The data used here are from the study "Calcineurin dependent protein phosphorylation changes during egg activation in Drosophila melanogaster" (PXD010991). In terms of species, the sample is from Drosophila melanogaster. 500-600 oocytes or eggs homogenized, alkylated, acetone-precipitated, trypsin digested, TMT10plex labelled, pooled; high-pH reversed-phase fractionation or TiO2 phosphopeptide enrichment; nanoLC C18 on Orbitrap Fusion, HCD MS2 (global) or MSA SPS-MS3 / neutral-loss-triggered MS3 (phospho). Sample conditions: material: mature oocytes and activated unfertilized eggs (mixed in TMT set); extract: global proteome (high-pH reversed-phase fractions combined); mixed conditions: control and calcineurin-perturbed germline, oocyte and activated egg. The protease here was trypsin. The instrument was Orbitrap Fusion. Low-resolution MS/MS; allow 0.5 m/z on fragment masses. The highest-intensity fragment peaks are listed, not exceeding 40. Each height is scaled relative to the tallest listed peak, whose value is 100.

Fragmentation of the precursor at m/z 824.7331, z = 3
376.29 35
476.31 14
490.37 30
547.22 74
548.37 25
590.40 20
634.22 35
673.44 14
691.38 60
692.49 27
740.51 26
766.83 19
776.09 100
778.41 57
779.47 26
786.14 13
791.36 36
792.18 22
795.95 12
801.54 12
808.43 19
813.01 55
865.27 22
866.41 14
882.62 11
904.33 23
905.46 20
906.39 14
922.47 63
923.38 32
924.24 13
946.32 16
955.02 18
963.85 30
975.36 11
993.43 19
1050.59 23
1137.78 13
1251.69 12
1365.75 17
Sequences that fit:
1. (tmt)-FVNSNN(deam)GSSNNNAGSSGSGNK(tmt) | 75%
2. (tmt)-FVNSN(deam)NGSSNNNAGSSGSGNK(tmt) | 15%
Source protein: LP18708p (nocte, Q9W2U7) | Position in protein: 165-185 | Organism: Drosophila melanogaster | Observed mass: 2471.177 Da
Assigned peaks (first sequence): 376.29 = y1, 476.31 = b2, 490.37 = y2, 547.22 = y3, 548.37 = y3 iso1, 590.40 = b3, 634.22 = y4, 673.44 = y5-H2O, 691.38 = y5, 692.49 = y5 iso1, 740.51 = b12 2+, 766.83 = b13-H2O 2+, 776.09 = b13 2+, 778.41 = y6, 779.47 = y6 iso1, 791.36 = b5, 792.18 = b5 iso1, 865.27 = y7, 866.41 = y7 iso1, 882.62 = b16-H2O 2+, 922.47 = y8, 923.38 = y8 iso1, 963.85 = b18 2+, 993.43 = y9, 1050.59 = b8, 1251.69 = b10, 1365.75 = b11